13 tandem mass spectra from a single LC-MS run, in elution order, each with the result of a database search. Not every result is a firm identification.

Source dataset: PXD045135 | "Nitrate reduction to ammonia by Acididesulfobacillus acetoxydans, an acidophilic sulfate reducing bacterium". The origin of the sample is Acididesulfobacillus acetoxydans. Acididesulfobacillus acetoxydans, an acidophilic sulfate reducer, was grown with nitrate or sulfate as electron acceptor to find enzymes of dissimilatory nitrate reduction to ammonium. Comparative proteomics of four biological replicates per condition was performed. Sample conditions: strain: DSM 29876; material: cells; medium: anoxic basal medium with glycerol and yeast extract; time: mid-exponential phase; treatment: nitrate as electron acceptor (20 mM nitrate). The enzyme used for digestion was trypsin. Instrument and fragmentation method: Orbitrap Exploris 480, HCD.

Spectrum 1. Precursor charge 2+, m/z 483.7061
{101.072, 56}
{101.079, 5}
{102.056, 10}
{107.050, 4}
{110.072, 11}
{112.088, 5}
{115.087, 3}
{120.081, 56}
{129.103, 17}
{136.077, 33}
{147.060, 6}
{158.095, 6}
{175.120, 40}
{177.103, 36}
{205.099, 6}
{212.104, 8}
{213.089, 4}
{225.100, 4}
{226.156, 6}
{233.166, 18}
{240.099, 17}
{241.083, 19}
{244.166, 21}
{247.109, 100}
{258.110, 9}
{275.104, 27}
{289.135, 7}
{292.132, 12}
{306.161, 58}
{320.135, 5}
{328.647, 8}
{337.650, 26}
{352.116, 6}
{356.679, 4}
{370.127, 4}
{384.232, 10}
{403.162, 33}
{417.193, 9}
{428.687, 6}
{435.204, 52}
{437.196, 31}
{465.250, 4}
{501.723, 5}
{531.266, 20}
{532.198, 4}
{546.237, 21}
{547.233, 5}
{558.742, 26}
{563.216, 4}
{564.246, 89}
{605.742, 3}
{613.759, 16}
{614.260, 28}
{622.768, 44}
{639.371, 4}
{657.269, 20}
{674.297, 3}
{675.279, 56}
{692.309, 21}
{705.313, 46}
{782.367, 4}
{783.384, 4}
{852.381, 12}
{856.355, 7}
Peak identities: y1 175.120, y2 306.161, y3 435.204, y4 564.246, y5 692.309, b2 275.104, b3 403.162, y1-17 158.095, y2-17 289.135, y3-18 417.193, y4-18 546.237, y5-18 674.297, y5-17 675.279, y5-18^2+ 337.650, a2 247.109, int(QE-18) 240.099, int(QE) 258.110, int(YQ) 292.132, immonium Q 101.072, immonium E 102.056, immonium R-17 112.088, immonium Y 136.077
Leading candidate: (pyro)-EYQEEMR
Confidence: 0.75

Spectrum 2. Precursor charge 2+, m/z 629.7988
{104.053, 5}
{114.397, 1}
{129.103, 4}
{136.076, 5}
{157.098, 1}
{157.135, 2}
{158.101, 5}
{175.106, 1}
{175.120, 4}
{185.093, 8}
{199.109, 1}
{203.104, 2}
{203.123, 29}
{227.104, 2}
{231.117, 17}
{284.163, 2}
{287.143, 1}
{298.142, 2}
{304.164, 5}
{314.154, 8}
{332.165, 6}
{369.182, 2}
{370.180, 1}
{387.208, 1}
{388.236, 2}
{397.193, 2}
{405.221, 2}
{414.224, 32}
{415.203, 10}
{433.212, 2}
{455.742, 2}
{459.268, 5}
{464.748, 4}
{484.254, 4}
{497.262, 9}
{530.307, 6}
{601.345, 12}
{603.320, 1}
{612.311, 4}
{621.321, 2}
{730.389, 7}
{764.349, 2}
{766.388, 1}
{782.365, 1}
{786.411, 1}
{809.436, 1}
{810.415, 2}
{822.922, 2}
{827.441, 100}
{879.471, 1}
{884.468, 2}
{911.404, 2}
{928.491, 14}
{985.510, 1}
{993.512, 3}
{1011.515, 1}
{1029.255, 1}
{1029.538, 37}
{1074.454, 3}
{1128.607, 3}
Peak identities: y1 175.120, y5 782.365, y6 911.404, y7 1074.454, a2 157.135, immonium Y 136.076
Leading candidate: ALYEW(ox)NYQR
Confidence: 0.35

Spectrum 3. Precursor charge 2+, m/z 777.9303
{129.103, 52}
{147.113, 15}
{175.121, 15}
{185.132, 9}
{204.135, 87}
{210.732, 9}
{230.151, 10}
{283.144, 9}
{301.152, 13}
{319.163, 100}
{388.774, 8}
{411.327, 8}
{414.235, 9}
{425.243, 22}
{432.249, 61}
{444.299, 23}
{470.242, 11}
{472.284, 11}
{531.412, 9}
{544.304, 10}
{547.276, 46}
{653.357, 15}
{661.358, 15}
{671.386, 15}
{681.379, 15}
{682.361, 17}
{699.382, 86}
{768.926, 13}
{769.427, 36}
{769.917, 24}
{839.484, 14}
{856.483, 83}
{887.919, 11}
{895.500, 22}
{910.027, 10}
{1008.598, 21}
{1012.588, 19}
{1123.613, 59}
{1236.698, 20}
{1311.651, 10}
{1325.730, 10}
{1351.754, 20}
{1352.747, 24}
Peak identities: y1 147.113, y2 204.135, y3 319.163, y4 432.249, y5 547.276, y8 856.483, b2 230.151, b7 699.382, b9 895.500, b10 1008.598, b11 1123.613, b12 1236.698, y1-18 129.103, y3-18 301.152, y4-18 414.235, b7-18 681.379, b7-17 682.361, a7 671.386, precursor-18^2+ 768.926, precursor-17^2+ 769.427, int(PVID) 425.243, int(PVIDIN(deam)) 653.357
Leading candidate: KTGQQGVPVIDIN(deam)GK
Confidence: 0.99

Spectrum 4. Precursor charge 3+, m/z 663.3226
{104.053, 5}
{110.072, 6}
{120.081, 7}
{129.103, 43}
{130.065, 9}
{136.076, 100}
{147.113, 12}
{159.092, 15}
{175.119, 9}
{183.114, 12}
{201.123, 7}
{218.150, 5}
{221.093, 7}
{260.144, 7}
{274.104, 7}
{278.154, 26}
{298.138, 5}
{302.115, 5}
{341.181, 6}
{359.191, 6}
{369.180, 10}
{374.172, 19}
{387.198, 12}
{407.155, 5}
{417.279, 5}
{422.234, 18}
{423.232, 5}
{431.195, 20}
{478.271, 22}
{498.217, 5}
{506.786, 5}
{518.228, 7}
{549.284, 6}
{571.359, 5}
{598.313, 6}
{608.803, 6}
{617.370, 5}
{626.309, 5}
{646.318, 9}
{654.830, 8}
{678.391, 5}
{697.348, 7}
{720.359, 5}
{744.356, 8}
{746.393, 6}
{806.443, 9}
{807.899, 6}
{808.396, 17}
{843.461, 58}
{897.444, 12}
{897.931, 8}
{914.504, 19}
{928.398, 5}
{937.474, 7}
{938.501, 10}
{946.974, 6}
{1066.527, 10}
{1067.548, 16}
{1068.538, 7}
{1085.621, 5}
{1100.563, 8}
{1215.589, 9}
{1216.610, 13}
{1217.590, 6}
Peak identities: y1 147.113, y2 218.150, y4 417.279, y6 617.370, y7 746.393, y8 843.461, y8^2+ 422.234, y9 914.504, y10 1100.563, y11 1215.589, y16^2+ 807.899, y18^3+ 626.309, b3 374.172, b4 431.195, y1-18 129.103, y2-17 201.123, a2 183.114, int(YG) 221.093, int(APE) 298.138, int(DW) 302.115, int(APEA) 369.180, int(YGAD) 407.155, int(PEAEA) 498.217, immonium Y 136.076, immonium W 159.092
Leading candidate: (pyro)-EVYGADGVDWAPEAEAKAK
Confidence: 0.75

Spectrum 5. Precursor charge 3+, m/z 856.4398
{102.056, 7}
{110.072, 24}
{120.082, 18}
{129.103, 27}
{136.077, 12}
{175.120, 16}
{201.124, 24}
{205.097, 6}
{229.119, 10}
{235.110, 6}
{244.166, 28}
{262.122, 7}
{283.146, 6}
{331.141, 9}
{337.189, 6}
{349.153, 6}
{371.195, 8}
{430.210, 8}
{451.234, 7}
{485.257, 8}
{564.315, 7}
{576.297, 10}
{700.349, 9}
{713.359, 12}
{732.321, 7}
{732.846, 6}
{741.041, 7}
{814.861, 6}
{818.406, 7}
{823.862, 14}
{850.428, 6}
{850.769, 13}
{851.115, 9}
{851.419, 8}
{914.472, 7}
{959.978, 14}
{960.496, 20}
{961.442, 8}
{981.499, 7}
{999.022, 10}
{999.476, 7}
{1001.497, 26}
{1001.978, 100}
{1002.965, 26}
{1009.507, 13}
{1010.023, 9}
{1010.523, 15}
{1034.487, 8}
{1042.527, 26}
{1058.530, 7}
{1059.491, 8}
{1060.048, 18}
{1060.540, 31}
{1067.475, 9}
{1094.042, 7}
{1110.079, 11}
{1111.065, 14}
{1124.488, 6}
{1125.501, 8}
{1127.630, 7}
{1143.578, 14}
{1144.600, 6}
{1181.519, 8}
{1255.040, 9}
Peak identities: y2 244.166, y17^2+ 959.978, y18^2+ 1009.507, y19^2+ 1060.048, b2 205.097, b3 262.122, b4 349.153, y1-18 129.103, b4-18 331.141, b5-18 430.210, b10-17 961.442, precursor-17^3+ 850.428, immonium E 102.056, immonium F 120.082, immonium Y 136.077, precursor-17^3+ isotope 850.769, y19^2+ isotope 1060.540
Leading candidate: FGGSVTVTDNEEEAYRGANIVIPK isolated at M+1
Confidence: 0.90

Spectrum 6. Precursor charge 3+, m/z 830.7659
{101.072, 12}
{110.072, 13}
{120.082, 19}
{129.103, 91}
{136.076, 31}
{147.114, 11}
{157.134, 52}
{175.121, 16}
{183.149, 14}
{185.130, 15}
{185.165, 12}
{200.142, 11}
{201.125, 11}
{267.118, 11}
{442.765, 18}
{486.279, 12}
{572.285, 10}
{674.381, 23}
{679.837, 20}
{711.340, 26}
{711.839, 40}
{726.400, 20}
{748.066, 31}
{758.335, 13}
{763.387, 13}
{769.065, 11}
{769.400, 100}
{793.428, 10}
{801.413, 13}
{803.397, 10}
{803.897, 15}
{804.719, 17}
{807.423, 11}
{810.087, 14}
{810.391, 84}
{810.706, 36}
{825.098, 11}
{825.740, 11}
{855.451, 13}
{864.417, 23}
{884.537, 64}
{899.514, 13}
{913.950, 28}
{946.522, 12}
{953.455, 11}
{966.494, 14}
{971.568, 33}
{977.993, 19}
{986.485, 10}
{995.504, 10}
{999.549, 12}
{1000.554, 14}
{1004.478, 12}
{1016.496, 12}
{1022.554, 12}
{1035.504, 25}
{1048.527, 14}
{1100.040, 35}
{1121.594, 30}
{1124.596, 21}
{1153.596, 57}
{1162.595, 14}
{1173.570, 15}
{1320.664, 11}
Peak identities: y1 175.121, y6 674.381, y8 884.537, y8^2+ 442.765, y9 999.549, y10 1162.595, y14^2+ 803.397, y17^2+ 1048.527, y19^2+ 1153.596, b2 185.130, b13^2+ 803.897, y16-17^2+ 966.494, y19-64^2+ 1121.594, a2 157.134, precursor-17^3+ 825.098, immonium Y 136.076, y9 isotope 1000.554
Leading candidate: ALPLM(ox)WR(cit)EGEKYDPLSGELIR
Confidence: 0.20
Lower-ranked matches: ALPLMW(ox)R(cit)EGEKYDPLSGELIR (confidence 0.10)
Same sequence; the site is what is uncertain.

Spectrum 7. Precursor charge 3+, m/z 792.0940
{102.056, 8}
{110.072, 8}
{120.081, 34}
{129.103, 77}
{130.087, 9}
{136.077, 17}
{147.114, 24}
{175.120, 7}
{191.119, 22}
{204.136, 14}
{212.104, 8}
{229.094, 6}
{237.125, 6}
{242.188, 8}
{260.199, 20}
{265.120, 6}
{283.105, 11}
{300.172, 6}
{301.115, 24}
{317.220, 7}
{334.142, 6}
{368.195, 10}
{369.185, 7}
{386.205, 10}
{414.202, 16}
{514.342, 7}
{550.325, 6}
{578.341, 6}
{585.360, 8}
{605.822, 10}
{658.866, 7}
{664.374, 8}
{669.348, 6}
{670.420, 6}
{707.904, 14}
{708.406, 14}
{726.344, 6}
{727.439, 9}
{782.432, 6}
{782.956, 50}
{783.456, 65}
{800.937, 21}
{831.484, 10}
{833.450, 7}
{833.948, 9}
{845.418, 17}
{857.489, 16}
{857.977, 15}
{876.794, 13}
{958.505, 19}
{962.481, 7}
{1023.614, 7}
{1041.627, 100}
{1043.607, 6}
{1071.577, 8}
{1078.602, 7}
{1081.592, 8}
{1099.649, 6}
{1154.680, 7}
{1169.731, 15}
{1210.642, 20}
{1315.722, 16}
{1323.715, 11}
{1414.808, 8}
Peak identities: y1 147.114, y2 204.136, y3 317.220, y10 1099.649, y10^2+ 550.325, y12 1315.722, y13 1414.808, y13^2+ 707.904, y14^2+ 800.937, y15^2+ 857.489, y1-18 129.103, y1-17 130.087, a2 191.119, int(DGQ) 301.115, int(QEK-18) 368.195, int(QEK) 386.205, immonium E 102.056, immonium F 120.081, y13^2+ isotope 708.406
Leading candidate: AFNNNVLWVTDGQQEKVLLGK isolated at M+1
Confidence: 0.40
Lower-ranked matches: AFN(deam)NNVLWVTDGQQEKVLLGK (confidence 0.35); AFNNN(deam)VLWVTDGQQEKVLLGK (confidence 0.05); AFNN(deam)NVLWVTDGQQEKVLLGK (confidence 0.05)
A deamidated peptide is hard to tell from a heavier isotope of the unmodified one.

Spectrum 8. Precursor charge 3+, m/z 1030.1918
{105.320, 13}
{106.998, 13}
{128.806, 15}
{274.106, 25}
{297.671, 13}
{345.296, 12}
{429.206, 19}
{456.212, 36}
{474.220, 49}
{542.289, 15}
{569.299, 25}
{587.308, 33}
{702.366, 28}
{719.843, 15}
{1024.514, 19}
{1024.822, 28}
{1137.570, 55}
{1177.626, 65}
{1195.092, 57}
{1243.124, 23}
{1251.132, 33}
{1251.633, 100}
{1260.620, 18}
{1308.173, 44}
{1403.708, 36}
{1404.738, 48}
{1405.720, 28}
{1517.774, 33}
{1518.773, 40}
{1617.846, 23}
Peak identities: y10 1177.626, y12 1403.708, y12^2+ 702.366, y13 1518.773, y14 1617.846, y21^2+ 1137.570, y22^2+ 1195.092, y23^2+ 1251.633, y24^2+ 1308.173, b3 274.106, b5 474.220, b6 587.308, y23-17^2+ 1243.124, b5-18 456.212, b6-18 569.299, precursor-17^3+ 1024.514
Leading candidate: TGDSLILDGNSGEVIVN(deam)PEPDVLGTYREK
Confidence: 0.65
Lower-ranked matches: TGDSLILDGN(deam)SGEVIVNPEPDVLGTYREK (confidence 0.20)
Same sequence; the site is what is uncertain.

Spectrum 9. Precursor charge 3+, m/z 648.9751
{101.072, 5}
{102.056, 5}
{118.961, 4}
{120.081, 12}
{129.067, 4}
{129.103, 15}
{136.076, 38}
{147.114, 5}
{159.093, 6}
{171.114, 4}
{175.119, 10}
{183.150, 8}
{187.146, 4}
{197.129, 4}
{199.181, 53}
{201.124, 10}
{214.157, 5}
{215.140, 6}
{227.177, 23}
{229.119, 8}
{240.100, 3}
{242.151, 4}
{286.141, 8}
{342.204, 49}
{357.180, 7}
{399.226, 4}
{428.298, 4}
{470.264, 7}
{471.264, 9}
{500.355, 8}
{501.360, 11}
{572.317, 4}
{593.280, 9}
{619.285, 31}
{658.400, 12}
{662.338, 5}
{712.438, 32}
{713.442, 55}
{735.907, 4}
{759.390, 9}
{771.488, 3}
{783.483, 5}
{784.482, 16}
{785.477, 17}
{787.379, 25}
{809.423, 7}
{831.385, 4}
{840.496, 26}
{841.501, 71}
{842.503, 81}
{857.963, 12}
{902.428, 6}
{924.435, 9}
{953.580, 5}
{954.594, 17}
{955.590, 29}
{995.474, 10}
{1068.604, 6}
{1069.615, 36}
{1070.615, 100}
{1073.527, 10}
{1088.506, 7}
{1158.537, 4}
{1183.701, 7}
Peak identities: nothing assigned
Leading candidate: none found

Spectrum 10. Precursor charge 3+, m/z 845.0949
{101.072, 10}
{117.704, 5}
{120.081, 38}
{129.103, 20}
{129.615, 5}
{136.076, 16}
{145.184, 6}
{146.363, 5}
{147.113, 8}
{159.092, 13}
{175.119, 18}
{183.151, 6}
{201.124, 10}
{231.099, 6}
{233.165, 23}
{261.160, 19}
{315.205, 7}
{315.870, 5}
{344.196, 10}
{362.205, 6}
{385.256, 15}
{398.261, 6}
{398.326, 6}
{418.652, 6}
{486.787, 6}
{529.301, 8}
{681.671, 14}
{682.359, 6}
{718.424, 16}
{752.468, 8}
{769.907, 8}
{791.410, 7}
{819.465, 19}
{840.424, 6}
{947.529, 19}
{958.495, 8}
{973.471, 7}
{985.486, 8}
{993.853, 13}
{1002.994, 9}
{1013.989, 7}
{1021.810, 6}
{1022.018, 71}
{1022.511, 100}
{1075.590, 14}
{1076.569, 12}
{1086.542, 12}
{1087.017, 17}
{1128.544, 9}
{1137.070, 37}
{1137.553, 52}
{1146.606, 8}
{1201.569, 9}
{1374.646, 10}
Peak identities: nothing assigned
Leading candidate: no confident match

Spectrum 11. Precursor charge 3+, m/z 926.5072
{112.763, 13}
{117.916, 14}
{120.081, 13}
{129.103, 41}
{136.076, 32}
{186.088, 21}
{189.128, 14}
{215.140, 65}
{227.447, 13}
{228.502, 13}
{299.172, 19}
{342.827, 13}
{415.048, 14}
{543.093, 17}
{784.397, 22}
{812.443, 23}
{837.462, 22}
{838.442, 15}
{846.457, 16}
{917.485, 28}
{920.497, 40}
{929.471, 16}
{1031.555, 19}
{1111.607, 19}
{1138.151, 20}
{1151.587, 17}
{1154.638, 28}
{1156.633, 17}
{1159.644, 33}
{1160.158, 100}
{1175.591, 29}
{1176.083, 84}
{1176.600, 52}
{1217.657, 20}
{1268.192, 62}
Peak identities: nothing assigned
Leading candidate: no reliable match

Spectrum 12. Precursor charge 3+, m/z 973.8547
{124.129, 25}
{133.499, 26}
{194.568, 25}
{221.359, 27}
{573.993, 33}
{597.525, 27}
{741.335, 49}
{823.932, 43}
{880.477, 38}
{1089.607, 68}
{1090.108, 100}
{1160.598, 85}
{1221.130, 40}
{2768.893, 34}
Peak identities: y10 1160.598, y19^2+ 1090.108, y21^2+ 1221.130, b6 741.335, b14^2+ 823.932, b15^2+ 880.477
Leading candidate: HNQVFDPPRELIQ(deam)AIPGVEFVELDR
Confidence: 0.40
Lower-ranked matches: HNQVFDPPRELIQAIPGVEFVELDR isolated at M+1 (confidence 0.10)
A deamidated peptide is hard to tell from a heavier isotope of the unmodified one.

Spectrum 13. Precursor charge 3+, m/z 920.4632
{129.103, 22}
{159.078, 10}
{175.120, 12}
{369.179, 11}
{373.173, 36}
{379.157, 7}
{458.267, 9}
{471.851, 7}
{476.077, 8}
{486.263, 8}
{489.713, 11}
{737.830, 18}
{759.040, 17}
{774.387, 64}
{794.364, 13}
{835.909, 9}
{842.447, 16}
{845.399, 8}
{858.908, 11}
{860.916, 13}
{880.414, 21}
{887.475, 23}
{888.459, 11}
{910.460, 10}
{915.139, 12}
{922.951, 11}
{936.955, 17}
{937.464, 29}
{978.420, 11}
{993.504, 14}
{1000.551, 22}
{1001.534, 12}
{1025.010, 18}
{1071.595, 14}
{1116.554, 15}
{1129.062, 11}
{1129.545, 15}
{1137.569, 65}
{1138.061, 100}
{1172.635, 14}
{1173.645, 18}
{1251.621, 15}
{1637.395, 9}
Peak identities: y1 175.120, y6 774.387, y7 887.475, y8 1000.551, y9 1071.595, y10 1172.635, y20^2+ 1137.569, y22^2+ 1251.621, b2 159.078, b4 373.173, b5 486.263, b9 978.420, y20-17^2+ 1129.062, b8-18 845.399, a5 458.267, int(DVPG) 369.179, y20^2+ isotope 1138.061, y10 isotope 1173.645
Leading candidate: TGVDLPELDVPGQDLTALLPEEMLR plus a potassium ion in place of a proton (+37.956 Da), site not determined
Confidence: 0.40